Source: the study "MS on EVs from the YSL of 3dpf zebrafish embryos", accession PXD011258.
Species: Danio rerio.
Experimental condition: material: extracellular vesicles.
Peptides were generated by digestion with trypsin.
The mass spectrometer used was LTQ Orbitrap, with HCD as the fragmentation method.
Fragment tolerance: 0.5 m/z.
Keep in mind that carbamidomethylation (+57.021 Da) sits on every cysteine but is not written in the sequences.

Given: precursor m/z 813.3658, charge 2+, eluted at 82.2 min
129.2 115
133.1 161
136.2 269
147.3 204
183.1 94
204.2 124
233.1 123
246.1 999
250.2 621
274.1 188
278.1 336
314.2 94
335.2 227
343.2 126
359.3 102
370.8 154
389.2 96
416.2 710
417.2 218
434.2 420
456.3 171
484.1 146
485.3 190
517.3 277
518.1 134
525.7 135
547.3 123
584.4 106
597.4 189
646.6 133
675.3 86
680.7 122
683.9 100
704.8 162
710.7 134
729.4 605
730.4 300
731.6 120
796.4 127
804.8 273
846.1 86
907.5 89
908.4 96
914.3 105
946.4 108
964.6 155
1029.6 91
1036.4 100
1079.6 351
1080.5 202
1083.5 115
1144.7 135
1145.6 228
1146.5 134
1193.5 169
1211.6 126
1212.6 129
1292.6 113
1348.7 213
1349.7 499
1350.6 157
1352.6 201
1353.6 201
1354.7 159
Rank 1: CLCLDGYNLTPDGK
Confidence: 0.99
Formula: C68H108N18O24S2
Mass error: -3.4 ppm
Bond coverage: 8 of 13
Annotation: [(204.2, "y2 +GK"), (416.2, "y4 +PD"), (517.3, "y5 +T"), (907.5, "y8 +YNL"), (964.6, "y9 +G"), (1079.6, "y10 +D"), (1352.6, "y12 +CL"), (274.1, "b2 +CL"), (434.2, "b3 +C"), (547.3, "b4 +L"), (129.2, "y1-H2O"), (946.4, "y9-H2O"), (1193.5, "b10-NH3"), (133.1, "a1"), (246.1, "a2"), (136.2, "immonium Y"), (417.2, "y4 isotope"), (1080.5, "y10 isotope"), (1353.6, "y12 isotope")]